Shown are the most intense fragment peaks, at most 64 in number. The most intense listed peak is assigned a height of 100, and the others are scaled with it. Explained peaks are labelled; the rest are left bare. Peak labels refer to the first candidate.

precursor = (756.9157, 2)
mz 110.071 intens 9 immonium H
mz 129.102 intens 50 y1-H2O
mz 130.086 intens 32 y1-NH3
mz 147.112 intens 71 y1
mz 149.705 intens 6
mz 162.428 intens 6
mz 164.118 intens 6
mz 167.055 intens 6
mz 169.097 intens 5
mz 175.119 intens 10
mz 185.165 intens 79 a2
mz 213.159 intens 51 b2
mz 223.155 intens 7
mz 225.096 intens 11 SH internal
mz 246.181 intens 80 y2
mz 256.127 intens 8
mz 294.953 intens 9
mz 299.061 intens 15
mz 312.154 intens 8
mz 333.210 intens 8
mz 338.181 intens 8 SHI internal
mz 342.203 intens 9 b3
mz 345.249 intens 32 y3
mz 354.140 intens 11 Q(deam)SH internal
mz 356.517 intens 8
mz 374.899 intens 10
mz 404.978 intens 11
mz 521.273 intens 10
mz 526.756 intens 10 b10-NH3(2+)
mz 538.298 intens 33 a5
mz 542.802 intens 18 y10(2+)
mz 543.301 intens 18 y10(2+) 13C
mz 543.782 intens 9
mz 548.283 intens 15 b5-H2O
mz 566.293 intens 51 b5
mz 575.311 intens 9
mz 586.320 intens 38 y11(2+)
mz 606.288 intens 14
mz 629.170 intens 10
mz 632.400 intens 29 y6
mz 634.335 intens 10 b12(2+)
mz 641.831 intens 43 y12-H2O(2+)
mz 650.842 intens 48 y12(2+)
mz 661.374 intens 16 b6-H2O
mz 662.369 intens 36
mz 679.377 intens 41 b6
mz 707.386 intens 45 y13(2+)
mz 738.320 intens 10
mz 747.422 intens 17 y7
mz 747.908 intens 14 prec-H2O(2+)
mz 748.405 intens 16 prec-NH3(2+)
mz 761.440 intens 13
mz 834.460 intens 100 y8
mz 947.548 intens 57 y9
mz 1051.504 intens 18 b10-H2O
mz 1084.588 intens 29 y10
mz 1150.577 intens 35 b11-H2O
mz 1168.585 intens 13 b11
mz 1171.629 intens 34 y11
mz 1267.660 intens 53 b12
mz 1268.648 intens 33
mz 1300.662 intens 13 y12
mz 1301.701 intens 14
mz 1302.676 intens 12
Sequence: VLQ(deam)SHISDTSVVVK [99%]
Intensity explained: 81%
Cleavages seen: 11 of 13
Neutral mass: 1511.817 Da

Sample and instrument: The sample derives from Homo sapiens. Enzyme: trypsin. Acquired with HCD fragmentation.